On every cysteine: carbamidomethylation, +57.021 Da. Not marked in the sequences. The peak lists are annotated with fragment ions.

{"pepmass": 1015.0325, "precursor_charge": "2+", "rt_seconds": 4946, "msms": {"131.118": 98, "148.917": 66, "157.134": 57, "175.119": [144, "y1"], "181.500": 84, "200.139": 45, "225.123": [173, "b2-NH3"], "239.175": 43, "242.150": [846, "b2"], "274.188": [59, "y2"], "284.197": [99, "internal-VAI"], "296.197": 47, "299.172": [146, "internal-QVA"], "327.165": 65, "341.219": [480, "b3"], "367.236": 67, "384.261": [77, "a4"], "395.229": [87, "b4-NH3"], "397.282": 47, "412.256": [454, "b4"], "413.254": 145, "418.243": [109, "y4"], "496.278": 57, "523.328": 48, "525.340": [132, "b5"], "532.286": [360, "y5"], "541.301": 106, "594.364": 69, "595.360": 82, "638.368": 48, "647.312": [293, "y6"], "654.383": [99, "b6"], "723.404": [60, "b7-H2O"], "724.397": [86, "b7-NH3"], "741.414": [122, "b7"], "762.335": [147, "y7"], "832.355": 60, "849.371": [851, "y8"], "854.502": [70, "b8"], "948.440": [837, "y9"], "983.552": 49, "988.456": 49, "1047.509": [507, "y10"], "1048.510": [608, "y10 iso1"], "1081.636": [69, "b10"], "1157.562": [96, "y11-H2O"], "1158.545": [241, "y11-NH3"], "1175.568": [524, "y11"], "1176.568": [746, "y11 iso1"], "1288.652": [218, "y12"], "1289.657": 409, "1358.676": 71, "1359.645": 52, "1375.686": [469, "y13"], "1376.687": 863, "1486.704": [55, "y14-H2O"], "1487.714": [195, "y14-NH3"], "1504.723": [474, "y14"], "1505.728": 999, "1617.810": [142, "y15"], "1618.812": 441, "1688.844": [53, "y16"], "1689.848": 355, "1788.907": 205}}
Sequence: LQVAIESLQVVSDDNGSVR
P(correct): 99%
Modifications: none; Chemical formula: C85H145N25O32; Theoretical neutral mass: 2028.0487 Da; Precursor mass error: +0.8 ppm; Backbone bonds with an ion: 16 of 18; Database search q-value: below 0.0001; Species: Pisum sativum; Neutral mass: 2028.050 Da; Residues the ladder does not order: L1-Q2, G16-S17

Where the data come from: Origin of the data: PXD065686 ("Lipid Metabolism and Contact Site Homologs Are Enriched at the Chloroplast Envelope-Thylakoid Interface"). Source species: Lathyrus oleraceus. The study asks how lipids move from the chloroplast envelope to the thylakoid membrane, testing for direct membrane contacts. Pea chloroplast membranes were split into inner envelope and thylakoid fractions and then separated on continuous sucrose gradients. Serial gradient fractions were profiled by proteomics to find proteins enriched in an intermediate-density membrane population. Experimental condition: material: chloroplast membrane fraction; extract: sucrose gradient membrane fraction, in-gel tryptic digest. Proteins were proteolysed with trypsin. Run on Orbitrap Eclipse.